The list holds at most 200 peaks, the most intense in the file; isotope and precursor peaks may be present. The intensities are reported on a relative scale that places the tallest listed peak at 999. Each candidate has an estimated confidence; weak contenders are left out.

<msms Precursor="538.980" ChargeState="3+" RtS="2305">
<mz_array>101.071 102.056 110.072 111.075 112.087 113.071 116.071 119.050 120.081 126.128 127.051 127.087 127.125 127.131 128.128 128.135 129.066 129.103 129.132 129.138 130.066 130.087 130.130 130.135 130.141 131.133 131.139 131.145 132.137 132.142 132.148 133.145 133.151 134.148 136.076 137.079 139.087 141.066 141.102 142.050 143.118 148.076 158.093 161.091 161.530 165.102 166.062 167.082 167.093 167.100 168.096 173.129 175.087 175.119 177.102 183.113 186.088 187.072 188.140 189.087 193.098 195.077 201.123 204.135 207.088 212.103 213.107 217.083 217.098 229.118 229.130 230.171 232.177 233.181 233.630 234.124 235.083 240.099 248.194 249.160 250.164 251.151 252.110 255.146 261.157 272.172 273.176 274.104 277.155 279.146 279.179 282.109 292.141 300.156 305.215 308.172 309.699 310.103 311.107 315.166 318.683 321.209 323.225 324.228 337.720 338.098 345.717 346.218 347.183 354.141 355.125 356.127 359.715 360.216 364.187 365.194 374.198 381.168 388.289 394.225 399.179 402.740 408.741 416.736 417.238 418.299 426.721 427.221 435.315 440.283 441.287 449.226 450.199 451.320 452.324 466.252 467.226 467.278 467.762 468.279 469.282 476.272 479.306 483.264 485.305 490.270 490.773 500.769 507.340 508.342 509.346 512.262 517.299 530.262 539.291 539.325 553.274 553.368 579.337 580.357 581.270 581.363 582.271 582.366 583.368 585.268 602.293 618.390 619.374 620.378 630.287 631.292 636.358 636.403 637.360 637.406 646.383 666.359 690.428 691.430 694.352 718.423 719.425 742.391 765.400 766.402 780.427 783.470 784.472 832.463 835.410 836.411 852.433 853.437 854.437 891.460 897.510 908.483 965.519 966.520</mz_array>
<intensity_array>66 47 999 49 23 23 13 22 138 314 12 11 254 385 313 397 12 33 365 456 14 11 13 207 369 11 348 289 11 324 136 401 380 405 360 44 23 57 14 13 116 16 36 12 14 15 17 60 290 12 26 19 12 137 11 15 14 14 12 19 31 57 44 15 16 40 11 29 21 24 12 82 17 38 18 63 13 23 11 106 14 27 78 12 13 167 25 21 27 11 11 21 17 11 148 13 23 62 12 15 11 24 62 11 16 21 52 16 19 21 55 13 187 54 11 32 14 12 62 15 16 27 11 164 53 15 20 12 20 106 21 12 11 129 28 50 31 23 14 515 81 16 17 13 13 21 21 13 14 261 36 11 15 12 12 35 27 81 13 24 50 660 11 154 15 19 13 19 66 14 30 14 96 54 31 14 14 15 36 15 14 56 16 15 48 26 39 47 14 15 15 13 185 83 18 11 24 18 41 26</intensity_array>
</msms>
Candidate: (tmtpro)-YLHNFQGK(tmtpro)
P(correct): 0.99
Modifications: a TMTpro tag on the N-terminus and a TMTpro tag on K8
Chemical formula: C63[13C]14H117N15[15N]4O18
Share of listed intensity explained: 72%
Bonds covered: 7 of 7
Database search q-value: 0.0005
Taxon: Homo sapiens
Neutral mass: 1613.918 Da
Stretches of unproven order: none
Peak identities:
immonium H 110.07
b2+ 581.36
b1+ 468.28
reporter 129.14
reporter 134.15
reporter 133.15
reporter 128.14
reporter 127.13
reporter 133.15
reporter 130.14
reporter 129.13
immonium Y 136.08
reporter 131.14
reporter 132.14
reporter 126.13
reporter 128.13
reporter 131.15
y2+ 508.34
reporter 127.13
reporter 130.14
b3++ 359.72
b4++ 416.74
b2+ iso1 582.37
intact tag 305.22
immonium F 120.08
reporter 132.15
y1+ 451.32
a1+ 440.28
b1+ iso1 469.28
a2+ 553.37
internal HN 252.11
immonium Q 101.07
y3-NH3+ 619.37
b3+ 718.42
y3+ 636.40
b3++ iso1 360.22
b4++ iso1 417.24
immonium H iso1 111.08
y4+ 783.47
immonium Y iso1 137.08
internal QG-CO 158.09
a3+ 690.43
y2+ iso1 509.35
internal LHN 365.19
y1+ iso1 452.32
internal LH 251.15
y5+ 897.51
a1+ iso1 441.29
b5++ 490.27
b5++ iso1 490.77
y3-H2O+ 618.39
b3+ iso1 719.43
internal HNF 399.18
a3+ iso1 691.43
b4+ 832.46
b2+ iso2 583.37
y3-NH3+ iso1 620.38
internal QG 186.09
y3+ iso1 637.41
y4+ iso1 784.47
reporter 130.13
internal LHNF 512.26
reporter 131.13
reporter 132.14

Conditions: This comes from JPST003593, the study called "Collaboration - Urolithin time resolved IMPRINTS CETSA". The sample was obtained from Homo sapiens. Experimental condition: strain: HEK293; material: cells; fraction: 18. The protease used was trypsin. The fragmentation method was HCD, and the measurements were made on Q Exactive.